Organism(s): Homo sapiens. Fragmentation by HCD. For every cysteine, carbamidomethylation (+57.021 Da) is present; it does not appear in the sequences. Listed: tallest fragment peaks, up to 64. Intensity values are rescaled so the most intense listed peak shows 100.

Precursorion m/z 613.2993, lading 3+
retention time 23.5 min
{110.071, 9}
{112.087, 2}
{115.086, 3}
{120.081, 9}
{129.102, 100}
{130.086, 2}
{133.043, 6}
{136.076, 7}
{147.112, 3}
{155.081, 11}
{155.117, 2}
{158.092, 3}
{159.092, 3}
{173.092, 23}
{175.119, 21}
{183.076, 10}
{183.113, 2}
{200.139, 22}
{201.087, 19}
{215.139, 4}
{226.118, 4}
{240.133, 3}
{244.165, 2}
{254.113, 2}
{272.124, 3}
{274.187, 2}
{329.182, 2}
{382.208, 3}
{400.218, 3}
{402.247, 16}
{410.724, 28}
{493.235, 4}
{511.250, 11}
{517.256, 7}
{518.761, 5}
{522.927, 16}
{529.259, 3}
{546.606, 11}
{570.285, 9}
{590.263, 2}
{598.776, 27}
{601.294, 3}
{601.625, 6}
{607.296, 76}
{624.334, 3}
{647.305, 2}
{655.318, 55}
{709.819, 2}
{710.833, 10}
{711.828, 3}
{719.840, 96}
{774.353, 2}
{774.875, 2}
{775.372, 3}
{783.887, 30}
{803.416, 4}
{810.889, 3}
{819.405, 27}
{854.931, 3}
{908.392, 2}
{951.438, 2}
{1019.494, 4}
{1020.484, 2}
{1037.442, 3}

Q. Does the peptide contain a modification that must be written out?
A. No, nothing to report.

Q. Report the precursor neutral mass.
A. Neutral mass = 3 × (m/z − 1.00728) = 1836.876 Da.

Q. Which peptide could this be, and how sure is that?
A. EAAKEICSEFRDQVR, secure, 99%

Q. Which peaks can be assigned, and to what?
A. y(1)+ = 175.119; y(2)+ = 274.187; y(3)+ = 402.247; y(6)++ = 410.724; y(8)++ = 518.761; y(9)++ = 598.776; y(10)++ = 655.318; y(11)++ = 719.840; y(12)++ = 783.887; y(12)+++ = 522.927; y(13)++ = 819.405; y(13)+++ = 546.606; y(14)++ = 854.931; y(14)+++ = 570.285; b(2)+ = 201.087; b(3)+ = 272.124; b(4)+ = 400.218; b(5)+ = 529.259; y(1)-NH3+ = 158.092; y(6)-NH3+ = 803.416; y(8)-NH3+ = 1019.494; y(9)-NH3++ = 590.263; y(11)-H2O++ = 710.833; y(12)-H2O++ = 774.875; y(12)-NH3++ = 775.372; y(13)-NH3++ = 810.889; b(2)-H2O+ = 183.076; b(3)-H2O+ = 254.113; b(4)-H2O+ = 382.208; b(5)-H2O+ = 511.250; b(6)-H2O+ = 624.334; b(12)-H2O++ = 709.819; a(2)+ = 173.092; precursor-H2O+++ = 607.296; int(AK) = 200.139; int(AKE) = 329.182; imm(R-NH3) = 112.087; imm(F) = 120.081; imm(C(cam)) = 133.043